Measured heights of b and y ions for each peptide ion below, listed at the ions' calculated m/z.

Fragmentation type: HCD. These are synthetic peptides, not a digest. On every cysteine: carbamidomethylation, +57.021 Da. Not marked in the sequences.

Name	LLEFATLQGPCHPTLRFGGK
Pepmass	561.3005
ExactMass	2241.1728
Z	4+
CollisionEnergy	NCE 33
 mass/charge           RA   assignment
     147.113            4           y1
     204.134            2           y2
     227.175           47           b2
     261.156            3           y3
     339.208            1         y6++
     356.218           13           b3
     408.224            4           y4
     423.889            2       y11+++
     438.259           12         y8++
     442.896            6       y12+++
     485.582            2       y13+++
     503.286            1           b4
     506.788            9         y9++
     523.277            3       y14+++
     556.959            1       y15+++
     564.325            3           y5
     574.324            2           b5
     586.803            4        y10++
     629.661            1       y17+++
     635.330           20        y11++
     663.840          100        y12++
     675.371            3           b6
     677.409            2           y6
     710.370            3       y19+++
     727.870           25        y13++
     778.457            3           y7
     784.412           28        y14++
     834.936           29        y15++
     870.454           25        y16++
     875.510           40           y8
     943.988            6        y17++
    1008.510            1        y18++
    1012.569            6           y9
    1172.599            1          y10
    1269.652            1          y11
    1326.674            3          y12

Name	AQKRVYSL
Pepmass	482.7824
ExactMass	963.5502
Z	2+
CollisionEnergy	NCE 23
 mass/charge           RA   assignment
     132.102           13           y1
     200.103           47           b2
     219.134           52           y2
     373.719           43         b6++
     382.197            8           y3
     383.235           18         y6++
     417.235           76         b7++
     447.264           28         y7++
     484.299            8           b4
     583.367           19           b5
     637.367           26           y5
     746.431           64           b6
     765.462          100           y6
     833.463           10           b7

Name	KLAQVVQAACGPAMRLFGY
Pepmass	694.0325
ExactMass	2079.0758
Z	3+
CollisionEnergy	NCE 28
 mass/charge           RA   assignment
     182.081          100           y1
     239.103           27           y2
     242.186            3           b2
     320.213            4         b6++
     384.242            8         b7++
     386.171            5           y3
     419.761           25         b8++
     441.282            5           b4
     455.279            5         b9++
     477.747           25         y8++
     506.258           15         y9++
     540.350           11           b5
     563.805            3        b11++
     586.273           10        y10++
     612.332            3        b12++
     639.419           13           b6
     655.356            9           y5
     767.477           16           b7
     786.397           13           y6
     791.421           10        b15++
     838.515           15           b8
     847.963            9        b16++
     857.434           12           y7
     909.552           23           b9
     921.497           20        b17++
     950.008           19        b18++
     954.487           37           y8
    1011.508           42           y9
    1069.582            8          b10
    1126.604            7          b11
    1171.539           21          y10
    1242.576            5          y11

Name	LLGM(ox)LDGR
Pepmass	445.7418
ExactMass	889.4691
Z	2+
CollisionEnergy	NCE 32
 mass/charge           RA   assignment
     175.119           27           y1
     227.175           22           b2
     232.140           34           y2
     284.197            7           b3
     304.147            4         y5++
     332.658            6         y6++
     347.167           10           y3
     389.200           11         y7++
     431.232            5           b4
     460.251           21           y4
     607.287            9           y5
     664.308          100           y6
     777.392           21           y7